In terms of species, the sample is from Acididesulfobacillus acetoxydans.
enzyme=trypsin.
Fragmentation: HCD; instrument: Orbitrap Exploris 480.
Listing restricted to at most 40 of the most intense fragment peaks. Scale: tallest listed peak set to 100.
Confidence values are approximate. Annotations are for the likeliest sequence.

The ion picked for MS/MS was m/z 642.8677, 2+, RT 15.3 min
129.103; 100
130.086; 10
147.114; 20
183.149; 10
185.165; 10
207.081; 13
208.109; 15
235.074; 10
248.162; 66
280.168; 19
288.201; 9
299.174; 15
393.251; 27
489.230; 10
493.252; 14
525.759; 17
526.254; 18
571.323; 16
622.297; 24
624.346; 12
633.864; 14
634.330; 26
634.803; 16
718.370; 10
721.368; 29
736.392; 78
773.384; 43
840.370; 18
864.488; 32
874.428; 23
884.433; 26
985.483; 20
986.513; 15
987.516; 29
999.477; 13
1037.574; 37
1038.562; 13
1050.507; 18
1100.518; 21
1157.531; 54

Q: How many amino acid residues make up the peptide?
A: 11 residues in total.

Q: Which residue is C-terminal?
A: K, lysine.

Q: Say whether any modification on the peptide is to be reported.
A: Yes, the following: cyclisation to pyroglutamate on the N-terminus.

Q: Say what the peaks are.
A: 129.103 y1-H2O; 736.392 y6; 248.162 y2; 1037.574 b9; 864.488 y7; 147.114 y1; 280.168 a3; 526.254 y4; 633.864 precursor-H2O^2; 130.086 y1-NH3

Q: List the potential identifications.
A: (pyro)-QPVIKPLYDTK (confidence 0.99)
Apparently also in the isolation window: KGDTYVEFGGGR [z=2] - 493.252 y5; 622.297 y6; 721.368 y7; 884.433 y8; 985.483 y9; 1157.531 y11